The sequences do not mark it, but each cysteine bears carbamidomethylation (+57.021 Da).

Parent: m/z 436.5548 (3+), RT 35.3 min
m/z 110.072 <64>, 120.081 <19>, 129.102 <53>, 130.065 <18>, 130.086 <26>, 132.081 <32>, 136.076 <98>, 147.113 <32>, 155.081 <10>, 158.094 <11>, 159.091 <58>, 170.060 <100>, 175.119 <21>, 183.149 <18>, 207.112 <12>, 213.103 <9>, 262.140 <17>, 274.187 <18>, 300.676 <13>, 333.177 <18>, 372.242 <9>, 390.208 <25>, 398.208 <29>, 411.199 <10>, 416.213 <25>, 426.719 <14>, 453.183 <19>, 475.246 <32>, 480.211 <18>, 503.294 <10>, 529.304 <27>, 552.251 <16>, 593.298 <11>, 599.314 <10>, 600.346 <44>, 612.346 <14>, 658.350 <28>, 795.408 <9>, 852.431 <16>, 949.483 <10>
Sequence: WATPGHEERPK
Chance of being right: 0.99
PTMs: none
Chemical formula: C58H86N18O17
Calculated mass: 1306.6418 Da
Mass error: +0.6 ppm
Intensity explained: 40%
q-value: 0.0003
Fragment ions:
- y1, 147.11
- y4, 529.30
- y5, 658.35
- y6, 795.41
- y6²⁺, 398.21
- y7, 852.43
- y7²⁺, 426.72
- y8, 949.48
- y8²⁺, 475.25
- y1-H2O, 129.10
- y1-NH3, 130.09
- int HEER, 552.25
- immonium H, 110.07
- immonium W, 159.09

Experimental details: The specimen is from Arabidopsis thaliana. Recorded for this sample: genotype: FER-GFP transgenic; treatment: FER-GFP pull-down. The digestion used trypsin. The mass spectrometer used was Q Exactive Plus, with HCD as the fragmentation method.